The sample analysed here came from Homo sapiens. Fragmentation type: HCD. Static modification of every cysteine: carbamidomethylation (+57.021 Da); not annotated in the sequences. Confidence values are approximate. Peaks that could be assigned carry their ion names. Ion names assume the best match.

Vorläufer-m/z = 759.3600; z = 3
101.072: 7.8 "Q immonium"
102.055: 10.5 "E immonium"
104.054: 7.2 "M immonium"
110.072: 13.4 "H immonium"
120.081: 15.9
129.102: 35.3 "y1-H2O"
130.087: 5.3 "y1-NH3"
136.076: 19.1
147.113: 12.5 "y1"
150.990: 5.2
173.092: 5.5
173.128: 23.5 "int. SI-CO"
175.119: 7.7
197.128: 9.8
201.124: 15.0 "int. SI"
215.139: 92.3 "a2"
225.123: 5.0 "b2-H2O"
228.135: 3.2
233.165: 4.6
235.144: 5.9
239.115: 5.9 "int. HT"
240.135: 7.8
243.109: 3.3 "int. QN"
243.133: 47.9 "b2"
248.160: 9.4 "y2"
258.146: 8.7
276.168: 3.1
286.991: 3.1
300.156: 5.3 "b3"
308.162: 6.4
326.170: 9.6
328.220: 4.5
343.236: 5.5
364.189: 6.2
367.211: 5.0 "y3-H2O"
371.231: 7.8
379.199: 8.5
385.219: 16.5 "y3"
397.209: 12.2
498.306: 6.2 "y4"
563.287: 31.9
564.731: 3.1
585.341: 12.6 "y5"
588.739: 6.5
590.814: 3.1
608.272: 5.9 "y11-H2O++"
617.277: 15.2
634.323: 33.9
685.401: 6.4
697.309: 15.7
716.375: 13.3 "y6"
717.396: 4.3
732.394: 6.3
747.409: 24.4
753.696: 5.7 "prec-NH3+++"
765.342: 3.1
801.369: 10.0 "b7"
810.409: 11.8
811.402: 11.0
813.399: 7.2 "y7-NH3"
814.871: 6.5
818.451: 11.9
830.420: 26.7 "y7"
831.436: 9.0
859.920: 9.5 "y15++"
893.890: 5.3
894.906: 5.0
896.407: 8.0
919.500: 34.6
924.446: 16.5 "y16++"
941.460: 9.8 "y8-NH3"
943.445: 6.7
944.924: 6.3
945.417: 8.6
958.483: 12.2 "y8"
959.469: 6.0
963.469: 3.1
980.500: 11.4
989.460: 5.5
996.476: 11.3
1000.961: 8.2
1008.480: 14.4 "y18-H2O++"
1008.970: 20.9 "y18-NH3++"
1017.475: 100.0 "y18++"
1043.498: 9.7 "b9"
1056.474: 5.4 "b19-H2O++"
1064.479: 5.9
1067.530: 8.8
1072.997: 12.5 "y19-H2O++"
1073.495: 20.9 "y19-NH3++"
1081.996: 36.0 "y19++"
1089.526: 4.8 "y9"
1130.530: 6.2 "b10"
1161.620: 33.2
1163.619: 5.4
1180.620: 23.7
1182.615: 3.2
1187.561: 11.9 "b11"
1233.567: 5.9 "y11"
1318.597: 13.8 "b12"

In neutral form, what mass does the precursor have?
It is 2275.058 Da, since (m/z − 1.00728) × 3 gives that value.

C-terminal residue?
The residue is lysine (K).

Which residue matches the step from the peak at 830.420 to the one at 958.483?
The difference is 128.063, which corresponds to glutamine (Q), residue mass 128.059.

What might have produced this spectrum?
LEGEESRLESGMQNMSIHTK
Match confidence: 99%

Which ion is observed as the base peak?
The ion y18++ gives the peak at m/z 1017.475; it corresponds to the last 18 residues (GEESRLESGMQNMSIHTK), charge 2+.

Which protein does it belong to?
Keratin, type II cytoskeletal 8 (KRT8, P05787), residues 395 to 414.

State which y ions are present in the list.
y1, y2, y3, y4, y5, y6, y7, y8, y9, y11, y15, y16, y18 and y19.

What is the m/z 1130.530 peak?
The m/z 1130.530 peak is b10, meaning the first 10 residues (LEGEESRLES), charge 1+.